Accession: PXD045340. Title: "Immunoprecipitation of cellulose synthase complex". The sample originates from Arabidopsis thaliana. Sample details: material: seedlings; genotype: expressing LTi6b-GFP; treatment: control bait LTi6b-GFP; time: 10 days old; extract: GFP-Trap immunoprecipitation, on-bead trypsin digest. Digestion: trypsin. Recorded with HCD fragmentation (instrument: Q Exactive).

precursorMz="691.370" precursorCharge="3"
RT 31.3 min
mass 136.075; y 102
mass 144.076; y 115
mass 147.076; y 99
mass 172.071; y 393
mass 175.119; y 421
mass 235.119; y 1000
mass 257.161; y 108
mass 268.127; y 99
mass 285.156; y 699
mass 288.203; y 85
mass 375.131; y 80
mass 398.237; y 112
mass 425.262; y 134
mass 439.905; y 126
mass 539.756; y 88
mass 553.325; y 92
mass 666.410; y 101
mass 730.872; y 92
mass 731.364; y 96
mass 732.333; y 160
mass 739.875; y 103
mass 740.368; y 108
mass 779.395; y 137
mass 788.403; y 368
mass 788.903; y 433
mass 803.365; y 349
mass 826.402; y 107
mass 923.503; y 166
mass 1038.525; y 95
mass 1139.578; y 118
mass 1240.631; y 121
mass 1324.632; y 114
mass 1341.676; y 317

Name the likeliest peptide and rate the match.
1) NGLLVPHTTTDQELQHLR	99%

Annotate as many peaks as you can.
a2 144.076
b2 172.071
y1 175.119
int(PH) 235.119
a3 257.161
b3-NH3 268.127
b3 285.156
y2 288.203
b4 398.237
y3 425.262
y4 553.325
y5 666.410
y12-H2O(2+) 730.872
y12-NH3(2+) 731.364
y12(2+) 739.875
y13-H2O(2+) 779.395
y13(2+) 788.403
y13(2+) 13C 788.903
y7 923.503
y8 1038.525
y9 1139.578
y10 1240.631
y11-NH3 1324.632
y11 1341.676

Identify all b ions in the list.
b2, b3 and b4.

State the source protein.
Eukaryotic translation initiation factor 6-2 (EIF6-2, Q9M060), residues 68 to 85.